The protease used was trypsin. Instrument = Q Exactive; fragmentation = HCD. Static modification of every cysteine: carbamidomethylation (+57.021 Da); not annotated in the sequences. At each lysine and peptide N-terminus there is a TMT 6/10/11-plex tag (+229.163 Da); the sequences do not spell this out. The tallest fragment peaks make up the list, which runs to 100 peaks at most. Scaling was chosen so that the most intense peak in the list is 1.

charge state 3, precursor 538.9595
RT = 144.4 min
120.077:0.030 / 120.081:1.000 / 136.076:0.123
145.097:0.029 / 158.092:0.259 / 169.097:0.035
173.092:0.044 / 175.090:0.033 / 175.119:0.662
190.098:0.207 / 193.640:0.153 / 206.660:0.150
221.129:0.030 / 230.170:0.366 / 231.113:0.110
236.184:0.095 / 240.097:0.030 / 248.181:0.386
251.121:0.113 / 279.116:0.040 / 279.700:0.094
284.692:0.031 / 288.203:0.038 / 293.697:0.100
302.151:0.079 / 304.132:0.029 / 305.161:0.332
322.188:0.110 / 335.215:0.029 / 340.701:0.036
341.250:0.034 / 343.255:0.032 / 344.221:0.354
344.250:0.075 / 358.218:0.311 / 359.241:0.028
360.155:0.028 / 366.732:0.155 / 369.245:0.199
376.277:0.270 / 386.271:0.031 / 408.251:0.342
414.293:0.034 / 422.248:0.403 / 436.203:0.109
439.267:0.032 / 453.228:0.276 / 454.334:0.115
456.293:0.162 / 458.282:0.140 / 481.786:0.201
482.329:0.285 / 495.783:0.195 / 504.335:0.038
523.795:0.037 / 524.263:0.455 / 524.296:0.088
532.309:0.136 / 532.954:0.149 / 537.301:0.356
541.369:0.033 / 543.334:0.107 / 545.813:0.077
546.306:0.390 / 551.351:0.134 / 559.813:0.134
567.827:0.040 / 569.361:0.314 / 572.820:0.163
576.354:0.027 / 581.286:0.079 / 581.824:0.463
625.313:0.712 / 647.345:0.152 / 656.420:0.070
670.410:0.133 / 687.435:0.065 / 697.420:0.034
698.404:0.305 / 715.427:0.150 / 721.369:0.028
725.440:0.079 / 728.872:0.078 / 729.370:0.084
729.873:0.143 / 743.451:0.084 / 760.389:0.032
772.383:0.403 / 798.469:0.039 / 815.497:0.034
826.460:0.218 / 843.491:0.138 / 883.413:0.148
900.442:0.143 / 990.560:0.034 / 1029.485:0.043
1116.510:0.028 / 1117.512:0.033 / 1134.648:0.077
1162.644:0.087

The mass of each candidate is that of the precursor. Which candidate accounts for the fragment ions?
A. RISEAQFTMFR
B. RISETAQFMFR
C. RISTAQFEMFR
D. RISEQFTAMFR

Answer: D

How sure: secure, 99%
Annotated peaks: y(1) (175.119), y(2) (322.188), y(3) (453.228), y(4) (524.263), y(5) (625.313), y(6) (772.383), y(7) (900.442), y(8) (1029.485), y(9) (1116.510), b(1) (386.271), b(1)^2+ (193.640), b(3)^2+ (293.697), b(4) (715.427), b(4)^2+ (358.218), b(5) (843.491), b(5)^2+ (422.248), b(6) (990.560), b(6)^2+ (495.783), b(7)^2+ (546.306), b(8) (1162.644), b(8)^2+ (581.824), b(9)^2+ (647.345), y(1)-17 (158.092), y(2)-17 (305.161), y(3)-17 (436.203), y(7)-17 (883.413), b(2)-17 (482.329), b(3)-17 (569.361), b(3)-18^2+ (284.692), b(4)-18 (697.420), b(4)-17 (698.404), b(5)-17 (826.460), b(7)-18^2+ (537.301), b(8)-18^2+ (572.820), a(4) (687.435), a(5) (815.497), a(8) (1134.648), p-18^3+ (532.954), internal-TA-28 (145.097), internal-TA (173.092), internal-MF-28 (251.121), internal-MF (279.116), internal-TAM (304.132), immonium F (120.081), tag ion (230.170), y(9) 13C (1117.512)